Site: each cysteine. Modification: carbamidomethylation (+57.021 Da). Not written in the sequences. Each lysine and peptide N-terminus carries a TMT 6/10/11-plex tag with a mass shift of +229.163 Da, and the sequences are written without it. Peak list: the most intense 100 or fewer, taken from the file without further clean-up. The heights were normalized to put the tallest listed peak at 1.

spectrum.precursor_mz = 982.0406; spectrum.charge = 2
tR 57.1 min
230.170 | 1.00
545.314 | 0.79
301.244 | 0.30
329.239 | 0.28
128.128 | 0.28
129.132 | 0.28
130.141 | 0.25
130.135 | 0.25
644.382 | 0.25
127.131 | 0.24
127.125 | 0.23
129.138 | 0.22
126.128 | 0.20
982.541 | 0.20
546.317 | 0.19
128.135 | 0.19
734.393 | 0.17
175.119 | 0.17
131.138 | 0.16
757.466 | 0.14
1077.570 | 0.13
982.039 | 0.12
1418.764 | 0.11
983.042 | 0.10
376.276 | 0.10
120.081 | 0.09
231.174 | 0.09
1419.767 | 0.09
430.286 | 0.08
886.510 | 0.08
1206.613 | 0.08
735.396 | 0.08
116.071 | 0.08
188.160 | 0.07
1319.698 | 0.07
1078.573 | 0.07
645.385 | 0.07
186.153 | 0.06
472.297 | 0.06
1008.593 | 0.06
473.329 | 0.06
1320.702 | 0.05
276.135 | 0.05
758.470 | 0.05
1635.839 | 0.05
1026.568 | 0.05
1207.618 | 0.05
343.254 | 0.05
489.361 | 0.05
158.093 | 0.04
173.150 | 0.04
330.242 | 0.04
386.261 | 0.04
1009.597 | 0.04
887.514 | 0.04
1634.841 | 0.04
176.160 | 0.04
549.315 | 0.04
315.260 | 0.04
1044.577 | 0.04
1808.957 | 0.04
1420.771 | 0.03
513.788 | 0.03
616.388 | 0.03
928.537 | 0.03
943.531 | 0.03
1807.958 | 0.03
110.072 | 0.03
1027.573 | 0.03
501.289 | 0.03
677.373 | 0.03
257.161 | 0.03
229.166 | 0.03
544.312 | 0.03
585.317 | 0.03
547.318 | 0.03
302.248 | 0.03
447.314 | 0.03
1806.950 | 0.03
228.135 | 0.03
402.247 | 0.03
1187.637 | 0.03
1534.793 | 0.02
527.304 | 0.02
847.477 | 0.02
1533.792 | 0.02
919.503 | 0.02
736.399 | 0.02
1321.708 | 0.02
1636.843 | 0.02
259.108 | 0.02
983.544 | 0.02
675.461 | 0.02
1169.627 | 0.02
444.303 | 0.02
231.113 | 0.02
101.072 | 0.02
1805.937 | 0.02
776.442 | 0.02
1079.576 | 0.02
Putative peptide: VTDVIEGTE[Methyl]VQFQVR
Confidence: good, 90%
Modifications: methylation on E9
Monoisotopic mass: 1962.0625 Da
Mass error: +2.1 ppm
Share of listed intensity explained: 84%
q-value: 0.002
Protein: Titin (Ttn, A2ASS6)
Residues: 16034-16048
Protein's organism: Mus musculus
Neutral mass: 1962.067 Da
Residues whose order the peaks leave open: Q13-V14
Peaks accounted for: 175.119 -> y1 | 402.247 -> y3 | 549.315 -> y4 | 677.373 -> y5 | 776.442 -> y6 | 919.503 -> y7 | 1077.570 -> y9 | 1206.613 -> y10 | 1319.698 -> y11 | 1418.764 -> y12 | 1533.792 -> y13 | 1634.841 -> y14 | 329.239 -> b1 | 430.286 -> b2 | 545.314 -> b3 | 644.382 -> b4 | 757.466 -> b5 | 886.510 -> b6 | 943.531 -> b7 | 1044.577 -> b8 | 1187.637 -> b9 | 158.093 -> y1-NH3 | 257.161 -> y2-NH3 | 527.304 -> b3-H2O | 1026.568 -> b8-H2O | 1169.627 -> b9-H2O | 301.244 -> a1 | 616.388 -> a4 | 982.039 -> parent++ | 228.135 -> internal VQ | 276.135 -> internal QF | 101.072 -> imm. Q | 120.081 -> imm. F | 230.170 -> cleaved tag | 126.128 -> reporter ion | 127.125 -> reporter ion | 127.131 -> reporter ion | 128.128 -> reporter ion | 128.135 -> reporter ion | 129.132 -> reporter ion | 129.138 -> reporter ion | 130.135 -> reporter ion | 130.141 -> reporter ion | 131.138 -> reporter ion | 231.174 -> cleaved tag 13C | 302.248 -> a1 13C | 330.242 -> b1 13C | 546.317 -> b3 13C | 547.318 -> b3 13C2 | 645.385 -> b4 13C | 758.470 -> b5 13C | 887.514 -> b6 13C | 982.541 -> parent++ 13C | 983.042 -> parent++ 13C2 | 983.544 -> parent++ 13C3 | 1027.573 -> b8-H2O 13C | 1078.573 -> y9 13C | 1079.576 -> y9 13C2 | 1207.618 -> y10 13C | 1320.702 -> y11 13C | 1321.708 -> y11 13C2 | 1419.767 -> y12 13C | 1420.771 -> y12 13C2 | 1534.793 -> y13 13C | 1635.839 -> y14 13C | 1636.843 -> y14 13C2

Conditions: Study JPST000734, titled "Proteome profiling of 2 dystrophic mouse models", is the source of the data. Species sampled: Mus musculus. The sample was digested using trypsin. Spectra were acquired by HCD fragmentation; the instrument was Q Exactive.